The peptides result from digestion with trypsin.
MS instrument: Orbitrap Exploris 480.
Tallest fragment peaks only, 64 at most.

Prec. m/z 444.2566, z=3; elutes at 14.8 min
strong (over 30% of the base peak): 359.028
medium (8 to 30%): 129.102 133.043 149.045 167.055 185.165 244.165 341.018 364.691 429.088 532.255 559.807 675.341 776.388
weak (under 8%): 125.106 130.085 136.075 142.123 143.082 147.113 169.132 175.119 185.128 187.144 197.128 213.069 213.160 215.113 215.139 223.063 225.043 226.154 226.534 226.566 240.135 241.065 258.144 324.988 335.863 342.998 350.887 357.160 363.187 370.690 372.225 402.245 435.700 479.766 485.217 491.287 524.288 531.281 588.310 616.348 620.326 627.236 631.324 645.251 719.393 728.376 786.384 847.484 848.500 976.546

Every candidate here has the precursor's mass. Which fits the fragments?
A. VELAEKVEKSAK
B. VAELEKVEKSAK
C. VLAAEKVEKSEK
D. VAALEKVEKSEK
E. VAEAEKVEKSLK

C: VLAAEKVEKSEK.

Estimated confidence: 99%
Explained peaks: 185.165 is a2, 129.102 is y1-H2O, 559.807 is y10++, 616.348 is y11++, 213.160 is b2, 147.113 is y1, 524.288 is y9++, 719.393 is y6, 847.484 is y7, 620.326 is y5, 363.187 is y3, 130.085 is y1-NH3, 479.766 is y8-H2O++, 491.287 is y4, 258.144 is y2-H2O
Probably mixed in: C(+57.02)PVC(+57.02)GAPK (2+, m/z 444.71): 244.165 is y2, 357.160 is b3, 372.225 is y4, 532.255 is y5, 631.324 is y6, 645.251 is b6, 728.376 is y7